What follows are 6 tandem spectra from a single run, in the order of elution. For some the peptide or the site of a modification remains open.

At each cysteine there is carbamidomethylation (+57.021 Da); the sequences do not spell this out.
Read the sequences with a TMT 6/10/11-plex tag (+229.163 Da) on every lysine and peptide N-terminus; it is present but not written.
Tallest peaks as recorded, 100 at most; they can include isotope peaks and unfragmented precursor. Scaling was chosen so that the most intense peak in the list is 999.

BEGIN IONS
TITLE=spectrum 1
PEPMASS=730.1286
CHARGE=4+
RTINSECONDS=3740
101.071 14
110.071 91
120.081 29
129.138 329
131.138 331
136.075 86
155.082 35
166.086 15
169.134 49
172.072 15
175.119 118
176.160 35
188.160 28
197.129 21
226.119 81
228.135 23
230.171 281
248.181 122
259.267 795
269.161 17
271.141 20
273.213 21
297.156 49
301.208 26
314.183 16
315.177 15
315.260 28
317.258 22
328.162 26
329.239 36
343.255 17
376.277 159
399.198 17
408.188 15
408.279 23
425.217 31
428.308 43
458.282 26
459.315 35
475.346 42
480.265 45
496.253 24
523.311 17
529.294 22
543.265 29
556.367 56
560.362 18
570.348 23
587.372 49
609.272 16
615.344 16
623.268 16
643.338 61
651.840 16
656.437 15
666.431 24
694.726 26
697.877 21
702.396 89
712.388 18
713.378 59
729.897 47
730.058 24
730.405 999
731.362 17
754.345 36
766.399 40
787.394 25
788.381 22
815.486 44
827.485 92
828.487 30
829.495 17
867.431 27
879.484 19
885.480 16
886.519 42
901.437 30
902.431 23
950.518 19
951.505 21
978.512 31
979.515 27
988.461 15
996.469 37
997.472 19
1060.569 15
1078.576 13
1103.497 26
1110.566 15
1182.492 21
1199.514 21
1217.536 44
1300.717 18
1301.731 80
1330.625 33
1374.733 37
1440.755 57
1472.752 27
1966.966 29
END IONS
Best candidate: ANNNSGNSN[+0.9840]NLLVPGAAQAIDQM[+15.9949]K with an M+1 precursor
Certainty: 90%
Identified fragments: {"376.277": "y1", "523.311": "y2", "766.399": "y4", "879.484": "y5", "950.518": "y6", "1078.576": "y7", "1374.733": "y11", "301.208": "b1", "529.294": "b3", "643.338": "b4", "787.394": "b6", "901.437": "b7", "988.461": "b8", "1103.497": "b9", "1217.536": "b10", "1330.625": "b11", "1966.966": "b18", "459.315": "y2-CH4SO", "587.372": "y3-CH4SO", "702.396": "y4-CH4SO", "815.486": "y5-CH4SO", "886.519": "y6-CH4SO", "1060.569": "y7-H2O", "1199.514": "b10-H2O", "273.213": "a1", "615.344": "a4", "101.071": "imm Q", "230.171": "tag ion", "129.138": "reporter ion", "131.138": "reporter ion"}

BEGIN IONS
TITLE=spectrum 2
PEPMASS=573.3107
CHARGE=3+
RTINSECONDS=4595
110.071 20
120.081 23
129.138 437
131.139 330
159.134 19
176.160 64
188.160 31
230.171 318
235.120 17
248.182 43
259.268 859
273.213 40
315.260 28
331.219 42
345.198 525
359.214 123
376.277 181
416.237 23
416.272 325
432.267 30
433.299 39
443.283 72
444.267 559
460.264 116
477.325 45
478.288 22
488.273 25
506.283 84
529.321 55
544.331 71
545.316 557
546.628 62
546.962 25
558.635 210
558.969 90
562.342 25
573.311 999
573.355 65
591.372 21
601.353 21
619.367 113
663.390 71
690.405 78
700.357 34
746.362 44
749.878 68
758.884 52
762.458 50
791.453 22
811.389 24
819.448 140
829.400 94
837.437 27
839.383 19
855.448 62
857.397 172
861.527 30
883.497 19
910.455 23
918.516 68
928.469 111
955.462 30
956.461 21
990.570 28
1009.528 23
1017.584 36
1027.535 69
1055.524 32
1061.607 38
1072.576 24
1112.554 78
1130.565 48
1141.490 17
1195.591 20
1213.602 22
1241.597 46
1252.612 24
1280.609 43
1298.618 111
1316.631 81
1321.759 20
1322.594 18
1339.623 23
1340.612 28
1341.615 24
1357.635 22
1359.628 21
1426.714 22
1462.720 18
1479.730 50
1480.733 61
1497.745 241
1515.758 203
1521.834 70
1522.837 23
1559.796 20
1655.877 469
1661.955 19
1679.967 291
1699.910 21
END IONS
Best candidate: EFLAEVVGETK plus a potassium ion in place of a proton (+37.956 Da), site not determined
Certainty: 40%
Identified fragments: {"376.277": "y1", "477.325": "y2", "663.390": "y4", "762.458": "y5", "861.527": "y6", "990.570": "y7", "1061.607": "y8", "1321.759": "y10", "857.397": "b5", "1112.554": "b8", "1241.597": "b9", "573.311": "p+++", "120.081": "imm F", "230.171": "tag ion", "129.138": "reporter ion", "131.139": "reporter ion"}

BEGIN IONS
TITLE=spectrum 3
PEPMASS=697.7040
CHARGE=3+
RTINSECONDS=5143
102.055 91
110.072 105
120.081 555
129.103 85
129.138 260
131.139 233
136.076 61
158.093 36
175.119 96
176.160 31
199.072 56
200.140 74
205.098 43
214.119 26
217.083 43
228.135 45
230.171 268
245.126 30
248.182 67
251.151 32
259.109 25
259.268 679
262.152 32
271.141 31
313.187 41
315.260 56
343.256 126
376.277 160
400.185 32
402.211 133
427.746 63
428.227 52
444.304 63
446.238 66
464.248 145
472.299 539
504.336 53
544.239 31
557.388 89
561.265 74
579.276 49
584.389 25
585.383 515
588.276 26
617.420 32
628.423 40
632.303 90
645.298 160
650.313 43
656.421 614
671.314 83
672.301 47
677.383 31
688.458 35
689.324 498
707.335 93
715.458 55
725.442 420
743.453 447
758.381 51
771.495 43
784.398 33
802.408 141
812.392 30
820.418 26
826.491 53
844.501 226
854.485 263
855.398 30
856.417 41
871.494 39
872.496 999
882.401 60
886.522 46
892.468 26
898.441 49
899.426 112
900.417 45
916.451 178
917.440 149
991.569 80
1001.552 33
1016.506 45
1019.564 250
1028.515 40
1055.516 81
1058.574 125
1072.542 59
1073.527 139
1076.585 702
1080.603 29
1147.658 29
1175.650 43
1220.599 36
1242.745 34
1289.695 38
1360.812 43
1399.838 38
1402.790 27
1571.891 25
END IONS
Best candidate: none found

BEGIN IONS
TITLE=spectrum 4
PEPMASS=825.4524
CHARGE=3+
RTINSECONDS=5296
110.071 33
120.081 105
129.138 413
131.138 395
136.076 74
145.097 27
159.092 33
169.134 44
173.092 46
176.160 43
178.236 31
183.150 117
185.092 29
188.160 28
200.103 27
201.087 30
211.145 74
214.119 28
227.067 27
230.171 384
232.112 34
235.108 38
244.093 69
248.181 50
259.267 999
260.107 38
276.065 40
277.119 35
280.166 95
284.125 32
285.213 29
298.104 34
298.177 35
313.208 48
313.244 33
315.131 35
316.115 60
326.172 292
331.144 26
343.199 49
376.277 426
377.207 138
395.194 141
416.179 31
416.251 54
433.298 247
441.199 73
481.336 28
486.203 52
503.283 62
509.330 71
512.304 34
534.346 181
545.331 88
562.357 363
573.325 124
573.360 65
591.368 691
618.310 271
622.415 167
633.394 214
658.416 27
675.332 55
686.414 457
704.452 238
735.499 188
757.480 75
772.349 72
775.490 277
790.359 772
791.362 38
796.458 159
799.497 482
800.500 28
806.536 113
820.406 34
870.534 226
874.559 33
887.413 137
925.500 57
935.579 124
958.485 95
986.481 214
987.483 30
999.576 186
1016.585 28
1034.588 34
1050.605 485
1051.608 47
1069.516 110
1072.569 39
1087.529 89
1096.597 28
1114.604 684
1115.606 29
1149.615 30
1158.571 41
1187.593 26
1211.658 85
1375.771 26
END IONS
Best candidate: M[+15.9949]PVLIAEDPLDCVAIGTGK with an M+1 precursor
Certainty: 99%
Identified fragments: {"376.277": "y1", "433.298": "y2", "534.346": "y3", "591.368": "y4", "704.452": "y5", "775.490": "y6", "874.559": "y7", "1034.588": "y8", "1149.615": "y9", "377.207": "b1", "573.325": "b3", "686.414": "b4", "799.497": "b5", "870.534": "b6", "999.576": "b7", "1114.604": "b8", "1211.658": "b9", "573.360": "y4-H2O", "757.480": "y6-H2O", "1016.585": "y8-H2O", "509.330": "b3-CH4SO", "622.415": "b4-CH4SO", "735.499": "b5-CH4SO", "806.536": "b6-CH4SO", "935.579": "b7-CH4SO", "1050.605": "b8-CH4SO", "1096.597": "b8-H2O", "1375.771": "b11-CH4SO", "545.331": "a3", "658.416": "a4", "298.104": "int AED-H2O", "316.115": "int AED", "326.172": "int DPL", "331.144": "int CVA", "343.199": "int AIGT", "441.199": "int DPLD", "486.203": "int PLDC", "230.171": "tag ion", "129.138": "reporter ion", "131.138": "reporter ion", "800.500": "b5 M+1", "1051.608": "b8-CH4SO M+1", "1115.606": "b8 M+1"}

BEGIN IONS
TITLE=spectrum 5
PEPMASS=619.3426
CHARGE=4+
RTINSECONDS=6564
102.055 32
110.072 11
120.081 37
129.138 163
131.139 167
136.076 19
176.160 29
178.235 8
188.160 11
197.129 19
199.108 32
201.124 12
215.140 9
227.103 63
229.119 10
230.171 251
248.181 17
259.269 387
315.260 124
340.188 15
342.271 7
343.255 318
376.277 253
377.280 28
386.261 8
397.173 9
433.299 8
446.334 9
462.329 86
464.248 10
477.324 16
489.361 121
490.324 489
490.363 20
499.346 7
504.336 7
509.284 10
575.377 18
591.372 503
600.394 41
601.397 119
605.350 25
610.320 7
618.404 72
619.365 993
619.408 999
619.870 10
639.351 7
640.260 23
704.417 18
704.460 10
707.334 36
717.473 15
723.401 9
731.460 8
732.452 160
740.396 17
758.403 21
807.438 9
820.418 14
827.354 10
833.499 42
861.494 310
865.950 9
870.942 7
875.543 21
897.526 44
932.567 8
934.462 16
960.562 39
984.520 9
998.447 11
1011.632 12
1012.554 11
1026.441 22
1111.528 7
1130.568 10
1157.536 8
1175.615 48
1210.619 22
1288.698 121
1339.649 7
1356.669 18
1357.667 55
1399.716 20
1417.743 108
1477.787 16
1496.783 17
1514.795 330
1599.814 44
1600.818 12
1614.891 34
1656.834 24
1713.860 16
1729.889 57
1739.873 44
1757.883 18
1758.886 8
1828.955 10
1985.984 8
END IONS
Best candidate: LFEIEVPEIYDGTVELK, carrying a sodium ion in place of a proton (+21.982 Da) at an undetermined site
Certainty: 90%
Identified fragments: {"376.277": "y1", "489.361": "y2", "717.473": "y4", "875.543": "y6", "1012.554": "y7", "1175.615": "y8", "1288.698": "y9", "1417.743": "y10", "1514.795": "y11", "807.438": "y12++", "343.255": "b1", "490.324": "b2", "732.452": "b4", "861.494": "b5", "960.562": "b6", "1599.814": "b11", "1656.834": "b12", "1757.883": "b13", "1985.984": "b15", "600.394": "y3-H2O", "1496.783": "y11-H2O", "1739.873": "b13-H2O", "315.260": "a1", "462.329": "a2", "591.372": "a3", "704.460": "a4", "833.499": "a5", "932.567": "a6", "1729.889": "a13", "197.129": "int VP", "199.108": "int PE-CO", "201.124": "int TV", "227.103": "int PE", "229.119": "int EV", "340.188": "int PEI", "640.260": "int PEIYD[+21.9819]", "102.055": "imm E", "120.081": "imm F", "136.076": "imm Y", "230.171": "tag ion", "129.138": "reporter ion", "131.139": "reporter ion", "377.280": "y1 M+1", "490.363": "y2 M+1", "1600.818": "b11 M+1", "1758.886": "b13 M+1"}

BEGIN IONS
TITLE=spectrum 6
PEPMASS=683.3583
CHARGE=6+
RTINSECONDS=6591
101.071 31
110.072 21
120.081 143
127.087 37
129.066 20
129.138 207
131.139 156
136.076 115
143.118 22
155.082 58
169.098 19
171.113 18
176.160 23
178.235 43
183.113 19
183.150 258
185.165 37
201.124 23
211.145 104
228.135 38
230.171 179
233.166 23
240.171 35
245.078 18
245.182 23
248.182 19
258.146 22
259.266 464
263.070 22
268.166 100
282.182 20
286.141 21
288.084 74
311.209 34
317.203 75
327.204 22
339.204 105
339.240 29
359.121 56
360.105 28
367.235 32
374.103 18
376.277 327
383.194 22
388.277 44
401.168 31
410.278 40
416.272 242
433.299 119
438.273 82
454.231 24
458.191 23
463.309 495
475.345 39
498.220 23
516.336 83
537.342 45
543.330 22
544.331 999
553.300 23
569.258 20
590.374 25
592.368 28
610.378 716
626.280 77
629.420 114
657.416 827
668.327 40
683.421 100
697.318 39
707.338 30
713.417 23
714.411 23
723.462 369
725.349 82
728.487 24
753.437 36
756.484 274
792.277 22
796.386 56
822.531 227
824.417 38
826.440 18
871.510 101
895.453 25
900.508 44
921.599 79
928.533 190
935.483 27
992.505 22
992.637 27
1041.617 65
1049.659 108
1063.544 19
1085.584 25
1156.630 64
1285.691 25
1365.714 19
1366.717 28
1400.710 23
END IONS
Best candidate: SVQLVN[+0.9840]GIDEDM[+15.9949]NSYTVGPIVAN[+0.9840]GDPIGAVVIFSK
Certainty: 75%
Other possibilities: SVQLVN[+0.9840]GIDEDM[+15.9949]N[+0.9840]SYTVGPIVANGDPIGAVVIFSK, probability 20%
The doubt is over which residue is modified.
Identified fragments under the best match: {"376.277": "y1", "463.309": "y2", "610.378": "y3", "723.462": "y4", "822.531": "y5", "921.599": "y6", "992.637": "y7", "1049.659": "y8", "317.203": "b1", "416.272": "b2", "544.331": "b3", "657.416": "b4", "756.484": "b5", "871.510": "b6", "928.533": "b7", "1041.617": "b8", "1285.691": "b10", "1400.710": "b11", "592.368": "y3-H2O", "388.277": "a2", "516.336": "a3", "629.420": "a4", "728.487": "a5", "1365.714": "p+++", "127.087": "int GP-CO", "129.066": "int GA", "143.118": "int GI-CO", "155.082": "int GP", "171.113": "int GI", "183.113": "int TV-H2O", "183.150": "int PI-CO", "201.124": "int TV", "211.145": "int PI", "228.135": "int VQ", "245.078": "int DE", "258.146": "int TVG", "263.070": "int DM[+15.9949]", "268.166": "int GPI", "286.141": "int N[+0.9840]GI", "288.084": "int N[+0.9840]GD", "327.204": "int GAVV", "339.204": "int PIGA", "359.121": "int AN[+0.9840]GD", "360.105": "int DED", "367.235": "int VGPI", "383.194": "int GDPI", "401.168": "int N[+0.9840]GID", "438.273": "int PIGAV", "537.342": "int PIGAVV", "553.300": "int PIVAN[+0.9840]G", "101.071": "imm Q", "120.081": "imm F", "136.076": "imm Y", "230.171": "tag ion", "129.138": "reporter ion", "131.139": "reporter ion"}

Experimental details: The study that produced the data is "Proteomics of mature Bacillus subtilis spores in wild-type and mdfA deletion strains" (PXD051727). Sample species: Bacillus subtilis PY79. Recorded for this sample: strain: PY79; material: mature spores; extract: high pH reversed-phase peptide fraction; fraction: 4. Protein cleavage by trypsin. Source instrument: Orbitrap Fusion.